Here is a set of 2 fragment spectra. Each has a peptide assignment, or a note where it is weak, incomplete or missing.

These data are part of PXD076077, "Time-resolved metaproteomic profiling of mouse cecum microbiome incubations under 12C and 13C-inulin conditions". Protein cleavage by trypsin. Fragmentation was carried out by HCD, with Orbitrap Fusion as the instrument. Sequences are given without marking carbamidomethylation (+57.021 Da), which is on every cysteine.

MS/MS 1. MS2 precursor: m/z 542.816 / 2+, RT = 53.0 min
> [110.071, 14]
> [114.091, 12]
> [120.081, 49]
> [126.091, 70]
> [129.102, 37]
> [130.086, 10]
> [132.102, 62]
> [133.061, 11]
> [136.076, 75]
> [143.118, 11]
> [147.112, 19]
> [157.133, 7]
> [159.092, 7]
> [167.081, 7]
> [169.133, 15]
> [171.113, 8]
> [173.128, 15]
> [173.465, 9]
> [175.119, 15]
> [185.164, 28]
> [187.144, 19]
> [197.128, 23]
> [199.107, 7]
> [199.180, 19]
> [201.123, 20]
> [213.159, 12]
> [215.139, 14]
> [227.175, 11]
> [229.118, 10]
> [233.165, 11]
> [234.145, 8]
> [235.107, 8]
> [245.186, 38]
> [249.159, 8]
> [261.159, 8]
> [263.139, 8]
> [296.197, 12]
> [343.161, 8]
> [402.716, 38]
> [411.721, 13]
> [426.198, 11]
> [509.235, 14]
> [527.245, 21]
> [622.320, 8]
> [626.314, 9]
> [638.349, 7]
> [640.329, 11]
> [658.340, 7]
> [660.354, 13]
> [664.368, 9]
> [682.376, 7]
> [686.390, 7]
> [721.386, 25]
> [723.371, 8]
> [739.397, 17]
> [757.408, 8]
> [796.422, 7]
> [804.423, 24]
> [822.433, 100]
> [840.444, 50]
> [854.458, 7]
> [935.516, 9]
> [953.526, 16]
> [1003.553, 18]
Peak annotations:
  132.102 y1
  245.186 y2
  197.128 b2
  296.197 b3
  638.349 b7
  739.397 b8
  840.444 b9
  953.526 b10
  114.091 y1-H2O
  227.175 y2-H2O
  721.386 b8-H2O
  822.433 b9-H2O
  935.516 b10-H2O
  169.133 a2
  343.161 internal-PTGS
Candidate: VPVPTGSTTLL
P(correct): 50%
Next best: VPVPTGSTTIL - 50%
I/L variants: identical fragment masses.
Neutral mass: 1083.617 Da

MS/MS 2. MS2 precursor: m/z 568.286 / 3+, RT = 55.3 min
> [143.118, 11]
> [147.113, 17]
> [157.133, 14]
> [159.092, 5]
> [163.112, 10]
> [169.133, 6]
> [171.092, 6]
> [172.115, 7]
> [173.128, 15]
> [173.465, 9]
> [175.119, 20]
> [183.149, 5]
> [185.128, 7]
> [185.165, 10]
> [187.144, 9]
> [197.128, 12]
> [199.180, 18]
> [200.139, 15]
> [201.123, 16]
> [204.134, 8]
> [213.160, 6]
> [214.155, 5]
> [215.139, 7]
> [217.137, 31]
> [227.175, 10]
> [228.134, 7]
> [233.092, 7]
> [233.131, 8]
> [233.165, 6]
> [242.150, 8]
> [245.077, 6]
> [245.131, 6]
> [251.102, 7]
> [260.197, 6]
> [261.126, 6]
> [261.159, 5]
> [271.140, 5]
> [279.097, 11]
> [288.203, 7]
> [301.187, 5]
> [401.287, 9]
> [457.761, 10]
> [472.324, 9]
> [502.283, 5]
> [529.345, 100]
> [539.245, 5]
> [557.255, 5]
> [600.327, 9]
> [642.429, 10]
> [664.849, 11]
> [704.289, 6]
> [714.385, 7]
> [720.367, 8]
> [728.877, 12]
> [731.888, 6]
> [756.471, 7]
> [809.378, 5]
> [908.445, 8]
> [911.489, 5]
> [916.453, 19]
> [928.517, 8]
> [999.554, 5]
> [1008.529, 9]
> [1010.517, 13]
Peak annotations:
  175.119 y1
  288.203 y2
  401.287 y3
  472.324 y4
  529.345 y5
  642.429 y6
  756.471 y7
  928.517 y9
  999.554 y10
  242.150 b2
  557.255 b5
  704.289 b6
  911.489 y9-NH3
  539.245 b5-H2O
  214.155 a2
Candidate: QLDEAM(ox)AGDNIGALLR
P(correct): 75%
Next best: M(ox)LDEAQAGDNIGALLR - 15%
The fragments do not clearly separate these candidates.
Neutral mass: 1701.836 Da